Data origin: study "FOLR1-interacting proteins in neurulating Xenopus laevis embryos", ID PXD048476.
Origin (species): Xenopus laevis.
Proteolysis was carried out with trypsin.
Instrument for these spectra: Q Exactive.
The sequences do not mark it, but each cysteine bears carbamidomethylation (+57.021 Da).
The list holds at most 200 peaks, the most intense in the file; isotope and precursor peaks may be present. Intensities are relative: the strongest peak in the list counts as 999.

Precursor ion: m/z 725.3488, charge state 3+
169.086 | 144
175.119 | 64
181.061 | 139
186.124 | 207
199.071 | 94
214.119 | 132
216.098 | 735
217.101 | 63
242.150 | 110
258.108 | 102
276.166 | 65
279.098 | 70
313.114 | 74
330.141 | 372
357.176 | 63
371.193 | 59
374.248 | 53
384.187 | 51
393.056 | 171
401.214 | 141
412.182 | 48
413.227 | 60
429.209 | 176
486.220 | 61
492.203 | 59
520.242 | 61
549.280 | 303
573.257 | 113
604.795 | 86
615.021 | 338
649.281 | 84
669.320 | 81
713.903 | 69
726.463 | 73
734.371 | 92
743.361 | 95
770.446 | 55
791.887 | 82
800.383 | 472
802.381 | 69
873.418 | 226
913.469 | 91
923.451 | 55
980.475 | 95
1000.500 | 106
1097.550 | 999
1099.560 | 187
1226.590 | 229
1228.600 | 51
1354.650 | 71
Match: SQNVYDLQEPSIGGICHTR (near certain, 99%)
Chemical formula: C91H144N28O32S
Monoisotopic mass: 2173.0222 Da
Intensity explained: 78%
Protein match: Vitellogenin-A1 (LOC108714181, A0A1L8GLM1)
Species: Xenopus laevis
Fragment matches: y1 = 175.119; y2 = 276.166; y3 = 413.227; y4 = 573.257; y6 = 743.361; y7 = 800.383; y8 = 913.469; y9 = 1000.500; y10 = 1097.550; y10++ = 549.280; y11 = 1226.590; y12 = 1354.650; y13++ = 734.371; y14++ = 791.887; y15++ = 873.418; b2 = 216.098; b3 = 330.141; b4 = 429.209; y5-NH3 = 669.320; y11-H2O++ = 604.795; b2-NH3 = 199.071; b3-NH3 = 313.114; b4-NH3 = 412.182; b7-H2O = 802.381; a4 = 401.214; int. NV-CO = 186.124; int. NV = 214.119; int. LQ = 242.150; int. QE = 258.108; int. YD = 279.098; int. DLQ = 357.176; int. LQE = 371.193; int. DLQE = 486.220; int. YDLQ = 520.242; b2 13C = 217.101